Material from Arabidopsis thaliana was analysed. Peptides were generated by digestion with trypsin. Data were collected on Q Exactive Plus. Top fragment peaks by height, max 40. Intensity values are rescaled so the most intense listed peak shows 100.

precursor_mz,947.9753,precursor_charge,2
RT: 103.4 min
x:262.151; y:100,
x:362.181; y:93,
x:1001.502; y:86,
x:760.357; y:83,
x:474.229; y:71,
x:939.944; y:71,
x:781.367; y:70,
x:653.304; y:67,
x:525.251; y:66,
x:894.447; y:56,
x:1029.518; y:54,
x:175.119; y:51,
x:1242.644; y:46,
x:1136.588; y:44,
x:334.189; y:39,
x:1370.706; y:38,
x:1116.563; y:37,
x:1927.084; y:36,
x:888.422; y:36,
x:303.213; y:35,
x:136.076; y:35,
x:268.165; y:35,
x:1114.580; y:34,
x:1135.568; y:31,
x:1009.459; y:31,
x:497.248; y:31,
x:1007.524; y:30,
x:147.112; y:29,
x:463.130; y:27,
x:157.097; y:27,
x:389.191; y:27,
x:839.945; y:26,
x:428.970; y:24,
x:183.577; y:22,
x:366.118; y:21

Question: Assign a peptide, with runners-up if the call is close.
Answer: (pyro)-QLHYQQILQGQTPDSR (high)

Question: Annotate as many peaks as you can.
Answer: 175.119 (y1 +R), 262.151 (y2 +S), 474.229 (y4 +PD), 760.357 (y7 +GQT), 888.422 (y8 +Q), 1001.502 (y9 +L), 1114.580 (y10 +I), 1242.644 (y11 +Q), 1370.706 (y12 +Q), 362.181 (b3 +(pyro)-QLH), 525.251 (b4 +Y), 653.304 (b5 +Q), 781.367 (b6 +Q), 894.447 (b7 +I), 1007.524 (b8 +L), 1135.568 (b9 +Q), 334.189 (a3), 497.248 (a4), 136.076 (imm Y)

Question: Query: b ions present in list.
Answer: b3, b4, b5, b6, b7, b8 and b9.

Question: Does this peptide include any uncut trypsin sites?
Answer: Zero.

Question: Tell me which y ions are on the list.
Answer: y1, y2, y4, y7, y8, y9, y10, y11 and y12.

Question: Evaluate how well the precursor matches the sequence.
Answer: Calc. m/z 947.9739, error +1.4 ppm.